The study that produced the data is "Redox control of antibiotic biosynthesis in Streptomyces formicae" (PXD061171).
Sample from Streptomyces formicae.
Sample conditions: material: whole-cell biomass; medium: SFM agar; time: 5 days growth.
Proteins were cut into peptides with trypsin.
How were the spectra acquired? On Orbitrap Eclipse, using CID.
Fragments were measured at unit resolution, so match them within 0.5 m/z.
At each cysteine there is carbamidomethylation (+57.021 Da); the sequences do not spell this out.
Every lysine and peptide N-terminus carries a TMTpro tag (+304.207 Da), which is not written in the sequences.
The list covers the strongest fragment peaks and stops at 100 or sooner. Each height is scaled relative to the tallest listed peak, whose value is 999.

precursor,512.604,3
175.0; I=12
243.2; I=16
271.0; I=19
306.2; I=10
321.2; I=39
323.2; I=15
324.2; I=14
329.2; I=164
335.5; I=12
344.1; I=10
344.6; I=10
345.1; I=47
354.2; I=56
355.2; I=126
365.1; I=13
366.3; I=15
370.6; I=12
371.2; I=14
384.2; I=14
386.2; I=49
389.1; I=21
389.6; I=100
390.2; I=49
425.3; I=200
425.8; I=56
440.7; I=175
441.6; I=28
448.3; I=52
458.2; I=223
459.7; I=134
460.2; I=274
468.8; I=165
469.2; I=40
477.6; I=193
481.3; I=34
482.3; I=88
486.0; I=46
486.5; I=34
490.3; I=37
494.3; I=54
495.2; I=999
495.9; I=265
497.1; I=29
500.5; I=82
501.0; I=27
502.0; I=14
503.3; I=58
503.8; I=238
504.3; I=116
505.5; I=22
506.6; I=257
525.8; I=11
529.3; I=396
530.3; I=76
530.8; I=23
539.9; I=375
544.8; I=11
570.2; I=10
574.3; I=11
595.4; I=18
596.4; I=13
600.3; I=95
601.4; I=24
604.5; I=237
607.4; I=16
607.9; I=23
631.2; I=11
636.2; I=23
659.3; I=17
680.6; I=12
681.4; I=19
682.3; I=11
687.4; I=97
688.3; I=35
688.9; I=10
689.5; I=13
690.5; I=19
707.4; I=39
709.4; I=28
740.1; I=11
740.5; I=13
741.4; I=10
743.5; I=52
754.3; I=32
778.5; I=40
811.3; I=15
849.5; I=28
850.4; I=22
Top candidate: ETTAAASAAEPGR (99%)
Modifications: only the fixed ones; Monoisotopic mass: 1534.7912 Da; Backbone bonds with an ion: 7 of 12; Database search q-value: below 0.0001; Organism: Streptomyces formicae; Neutral mass: 1534.790 Da
Assigned peaks:
329.2,y3
425.3,b6++
458.2,y4
459.7,b7-H2O++
468.8,b7++
495.2,b8-H2O++
504.3,b8++
506.6,parent-H2O+++
529.3,y5
530.3,y5 M+1
530.8,b9-H2O++
539.9,b9++
600.3,y6
601.4,y6 M+1
604.5,b10++
687.4,y7
688.3,y7 M+1
707.4,b4
778.5,b5
849.5,b6